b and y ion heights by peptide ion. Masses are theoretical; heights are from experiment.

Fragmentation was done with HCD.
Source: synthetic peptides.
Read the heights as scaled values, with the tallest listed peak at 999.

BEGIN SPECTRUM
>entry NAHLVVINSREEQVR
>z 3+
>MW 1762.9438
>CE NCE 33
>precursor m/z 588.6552
175.1190(120) = y1
186.0873(30) = b2
323.1462(210) = b3
402.2459(40) = y3
436.2303(80) = b4
509.2572(30) = y8^2
531.2885(30) = y4
535.2987(40) = b5
565.7993(50) = y9^2
615.3335(260) = y10^2
660.3311(30) = y5
664.8677(959) = y11^2
721.4097(999) = y12^2
789.9391(270) = y13^2
END SPECTRUM

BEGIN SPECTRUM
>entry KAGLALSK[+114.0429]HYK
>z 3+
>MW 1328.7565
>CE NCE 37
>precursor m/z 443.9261
147.1128(397) = y1
200.1394(64) = b2
257.1608(38) = b3
310.1761(538) = y2
345.1901(26) = y4^2
370.2449(179) = b4
388.7061(51) = y5^2
441.2820(282) = b5
442.2716(38) = b8^2
445.2481(90) = y6^2
447.2350(999) = y3
480.7667(90) = y7^2
537.3087(103) = y8^2
554.3661(64) = b6
565.8195(51) = y9^2
641.3981(51) = b7
689.3729(307) = y4
776.4050(820) = y5
889.4890(461) = y6
960.5261(436) = y7
1073.6102(64) = y8
END SPECTRUM

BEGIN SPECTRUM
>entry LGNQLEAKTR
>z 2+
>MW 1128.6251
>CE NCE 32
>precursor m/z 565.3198
171.1128(130) = b2
175.1190(180) = y1
276.1666(220) = y2
285.1557(200) = b3
404.2616(150) = y3
413.2143(220) = b4
423.2456(100) = y7^2
475.2987(420) = y4
480.2671(310) = y8^2
508.7778(599) = y9^2
526.2984(60) = b5
604.3413(999) = y5
655.3409(20) = b6
717.4254(969) = y6
845.4839(330) = y7
955.5208(30) = b9
959.5269(140) = y8
1016.5483(230) = y9
END SPECTRUM

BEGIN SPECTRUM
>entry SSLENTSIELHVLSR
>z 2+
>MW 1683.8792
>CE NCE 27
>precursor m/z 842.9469
175.0713(80) = b2
175.1190(100) = y1
262.1510(280) = y2
288.1554(130) = b3
375.2350(539) = y3
417.1980(220) = b4
474.3035(390) = y4
483.7902(10) = y8^2
527.3062(30) = y9^2
531.2409(100) = b5
577.8300(100) = y10^2
611.3624(669) = y5
632.2886(190) = b6
634.8515(330) = y11^2
699.3728(360) = y12^2
719.3206(50) = b7
724.4464(440) = y6
755.9149(360) = y13^2
799.4308(100) = y14^2
832.4047(40) = b8
853.4890(979) = y7
961.4473(70) = b9
966.5731(519) = y8
1053.6051(999) = y9
1074.5314(40) = b10
1154.6528(559) = y10
1211.5902(190) = b11
1268.6957(589) = y11
1310.6587(220) = b12
1397.7383(240) = y12
1423.7427(110) = b13
1510.7748(40) = b14
END SPECTRUM

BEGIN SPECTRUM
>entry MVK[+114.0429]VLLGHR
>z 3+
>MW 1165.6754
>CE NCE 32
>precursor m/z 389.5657
156.5926(60) = y2^2
175.1190(380) = y1
185.1033(50) = y3^2
231.1162(110) = b2
237.1307(30) = b3^2
241.6453(70) = y4^2
298.1874(20) = y5^2
312.1779(120) = y2
369.1993(999) = y3
468.7905(50) = y7^2
473.2541(120) = b3
482.2834(799) = y4
518.3247(20) = y8^2
572.3224(70) = b4
595.3674(559) = y5
685.4066(50) = b5
694.4359(360) = y6
936.5737(20) = y7
END SPECTRUM

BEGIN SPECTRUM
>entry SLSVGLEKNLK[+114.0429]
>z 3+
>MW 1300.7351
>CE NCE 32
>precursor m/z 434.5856
201.1234(869) = b2
261.1557(629) = y1
288.1554(190) = b3
374.2398(300) = y2
429.7558(310) = y6^2
458.2665(100) = y7^2
488.2827(200) = y3
551.3168(50) = y9^2
616.3777(350) = y4
745.4203(430) = y5
858.5043(789) = y6
915.5258(999) = y7
END SPECTRUM

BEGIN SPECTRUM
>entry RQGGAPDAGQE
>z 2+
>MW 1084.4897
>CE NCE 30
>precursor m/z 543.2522
148.0604(300) = y1
276.1190(160) = y2
284.1535(30) = b6^2
285.1670(50) = b2
333.1405(100) = y3
341.6670(130) = b7^2
377.1855(420) = b8^2
399.2099(50) = b4
404.1776(50) = y4
405.6963(300) = b9^2
469.7256(170) = b10^2
470.2470(919) = b5
567.2997(30) = b6
616.2573(200) = y6
682.3267(939) = b7
753.3638(999) = b8
810.3853(639) = b9
938.4438(320) = b10
END SPECTRUM

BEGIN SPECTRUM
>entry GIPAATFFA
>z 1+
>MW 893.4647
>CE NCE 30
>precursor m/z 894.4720
171.1128(59) = b2
237.1234(470) = y2
268.1656(215) = b3
339.2027(176) = b4
384.1918(118) = y3
410.2398(392) = b5
485.2395(98) = y4
511.2875(392) = b6
556.2766(98) = y5
658.3559(157) = b7
724.3665(999) = y7
805.4243(118) = b8
END SPECTRUM

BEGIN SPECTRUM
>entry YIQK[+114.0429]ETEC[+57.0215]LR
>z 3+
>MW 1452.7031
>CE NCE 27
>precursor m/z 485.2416
175.1190(190) = y1
224.6205(20) = y3^2
277.1547(440) = b2
288.2030(150) = y2
289.1418(20) = y4^2
324.1792(30) = b4^2
339.6656(80) = y5^2
388.7005(30) = b5^2
405.2133(120) = b3
448.2337(649) = y3
525.2559(420) = y7^2
577.2762(649) = y4
589.2852(490) = y8^2
645.8271(290) = y9^2
647.3511(40) = b4
678.3239(999) = y5
776.3937(50) = b5
807.3665(519) = y6
877.4414(20) = b6
1049.5044(100) = y7
END SPECTRUM

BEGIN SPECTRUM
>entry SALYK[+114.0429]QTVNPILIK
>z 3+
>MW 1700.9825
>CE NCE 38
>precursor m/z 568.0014
147.1128(559) = y1
159.0764(879) = b2
187.1441(310) = y3^2
260.1969(539) = y2
272.1605(350) = b3
292.2125(150) = y5^2
373.2809(629) = y3
435.2238(60) = b4
486.3650(140) = y4
583.4178(999) = y5
634.3903(120) = y10^2
677.3617(70) = b5
697.4607(829) = y6
796.5291(200) = y7
897.5768(400) = y8
906.4680(100) = b7
1025.6354(310) = y9
END SPECTRUM

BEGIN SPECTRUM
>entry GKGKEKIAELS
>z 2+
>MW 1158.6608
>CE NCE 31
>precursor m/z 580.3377
106.0499(40) = y1
186.1237(220) = b2
219.1339(190) = y2
348.1765(20) = y3
371.2401(70) = b4
406.7531(30) = b8^2
471.2744(360) = b9^2
487.7795(50) = y9^2
500.2827(40) = b5
527.8164(999) = b10^2
551.8270(40) = y10^2
660.3926(50) = y6
741.4617(90) = b7
789.4352(70) = y7
812.4988(110) = b8
941.5414(190) = b9
974.5517(170) = y9
END SPECTRUM

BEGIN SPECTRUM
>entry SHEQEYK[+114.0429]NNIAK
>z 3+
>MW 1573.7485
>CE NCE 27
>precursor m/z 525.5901
147.1128(400) = y1
218.1499(480) = y2
225.0982(470) = b2
306.1246(40) = b5^2
331.2340(100) = y3
354.1408(170) = b3
401.2325(200) = y6^2
445.2769(190) = y4
482.1994(240) = b4
482.7642(290) = y7^2
508.7253(190) = b7^2
547.2855(40) = y8^2
559.3198(999) = y5
565.7467(70) = b8^2
611.2420(849) = b5
622.7682(170) = b9^2
675.8361(190) = y10^2
679.3102(170) = b10^2
714.8287(130) = b11^2
774.3053(390) = b6
801.4577(420) = y6
964.5211(100) = y7
1016.4432(30) = b7
1093.5636(20) = y8
1130.4861(20) = b8
1244.5291(20) = b9
END SPECTRUM